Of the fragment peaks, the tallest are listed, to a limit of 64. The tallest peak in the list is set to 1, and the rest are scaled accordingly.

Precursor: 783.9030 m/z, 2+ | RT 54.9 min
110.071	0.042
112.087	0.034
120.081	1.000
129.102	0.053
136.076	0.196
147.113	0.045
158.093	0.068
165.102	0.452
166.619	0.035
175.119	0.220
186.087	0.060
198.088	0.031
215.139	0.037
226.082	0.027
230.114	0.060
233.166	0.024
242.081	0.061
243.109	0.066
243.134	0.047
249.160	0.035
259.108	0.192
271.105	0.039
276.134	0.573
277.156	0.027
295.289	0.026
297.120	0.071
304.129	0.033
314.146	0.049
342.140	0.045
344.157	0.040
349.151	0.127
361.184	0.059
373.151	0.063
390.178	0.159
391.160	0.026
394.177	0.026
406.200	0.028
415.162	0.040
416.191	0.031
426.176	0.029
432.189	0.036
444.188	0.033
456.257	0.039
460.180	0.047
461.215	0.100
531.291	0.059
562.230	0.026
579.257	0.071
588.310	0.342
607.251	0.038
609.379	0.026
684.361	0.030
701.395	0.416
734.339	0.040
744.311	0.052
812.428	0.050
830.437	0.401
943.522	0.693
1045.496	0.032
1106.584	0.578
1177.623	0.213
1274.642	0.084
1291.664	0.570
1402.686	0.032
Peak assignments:
175.119 → y1 +R
361.184 → y3 +GE
531.291 → y5 +GL
588.310 → y6 +G
701.395 → y7 +L
830.437 → y8 +E
943.522 → y9 +L
1106.584 → y10 +Y
1177.623 → y11 +A
1291.664 → y12 +N
276.134 → b2 +FQ
390.178 → b3 +N
461.215 → b4 +A
158.093 → y1-NH3
344.157 → y3-NH3
456.257 → y4-H2O
812.428 → y8-H2O
1274.642 → y12-NH3
1402.686 → y13-NH3
259.108 → b2-NH3
373.151 → b3-NH3
444.188 → b4-NH3
607.251 → b5-NH3
186.087 → int. NA
215.139 → int. LE-CO
243.109 → int. QN
243.134 → int. LE
249.160 → int. YL-CO
277.156 → int. YL
314.146 → int. QNA
349.151 → int. NAY
406.200 → int. YLE
112.087 → Imm-R-NH3
120.081 → Imm-F
136.076 → Imm-Y
Ranked matches:
1. FQNAYLELGGLGER - 99%
Mods: none
Calculated mass: 1565.7838 Da
Bond coverage: 10 of 13
Measured neutral mass: 1565.791 Da

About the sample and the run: Sampled organism(s): Homo sapiens. The sample: clinical group: histologically normal; time: adult; material: kidney; extract: basic reversed-phase peptide fractionation; method: basic reversed-phase fractionation, LTQ Orbitrap Velos; fraction: 16. For these spectra the fragmentation method was HCD.